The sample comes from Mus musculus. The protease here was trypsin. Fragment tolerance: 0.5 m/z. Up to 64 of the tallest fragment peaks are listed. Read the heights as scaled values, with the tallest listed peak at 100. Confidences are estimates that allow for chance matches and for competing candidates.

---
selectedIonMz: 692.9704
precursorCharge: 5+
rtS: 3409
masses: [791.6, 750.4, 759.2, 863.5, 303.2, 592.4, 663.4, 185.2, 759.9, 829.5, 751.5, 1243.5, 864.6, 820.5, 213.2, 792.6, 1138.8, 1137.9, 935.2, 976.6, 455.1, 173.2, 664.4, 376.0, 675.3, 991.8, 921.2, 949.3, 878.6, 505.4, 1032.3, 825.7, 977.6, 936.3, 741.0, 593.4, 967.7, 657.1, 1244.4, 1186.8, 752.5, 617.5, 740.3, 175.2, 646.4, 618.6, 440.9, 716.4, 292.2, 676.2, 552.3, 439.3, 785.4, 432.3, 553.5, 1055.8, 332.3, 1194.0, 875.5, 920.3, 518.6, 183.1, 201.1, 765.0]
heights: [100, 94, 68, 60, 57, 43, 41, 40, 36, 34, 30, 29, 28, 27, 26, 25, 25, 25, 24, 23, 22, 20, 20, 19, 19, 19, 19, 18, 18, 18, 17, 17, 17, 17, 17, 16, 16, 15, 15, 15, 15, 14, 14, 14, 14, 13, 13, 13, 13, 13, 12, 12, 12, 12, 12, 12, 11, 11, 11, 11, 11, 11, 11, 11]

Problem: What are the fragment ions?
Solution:
  175.2 y1
  185.2 a2
  213.2 b2
  303.2 y2
  332.3 y6^2+
  376.0 y7^2+
  432.3 y8^2+
  505.4 y4
  592.4 y5
  593.4 y5 M+1
  617.5 b5
  663.4 y6
  664.4 y6 M+1
  716.4 b20^3+ or y13^2+
  750.4 y7
  751.5 y7 M+1
  759.2 b21^3+
  791.6 b22^3+
  825.7 b16^2+
  829.5 b23^3+
  863.5 y8
  864.6 y8 M+1
  967.7 b18^2+
  976.6 y9
  977.6 y9 M+1
  991.8 y18^2+
  1186.8 b22^2+ or y11
  1243.5 b23^2+

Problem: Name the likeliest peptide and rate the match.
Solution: VLYKLPGHAGSINEVAFHPDEPIILSASSDKR
Match confidence: very strong, 99%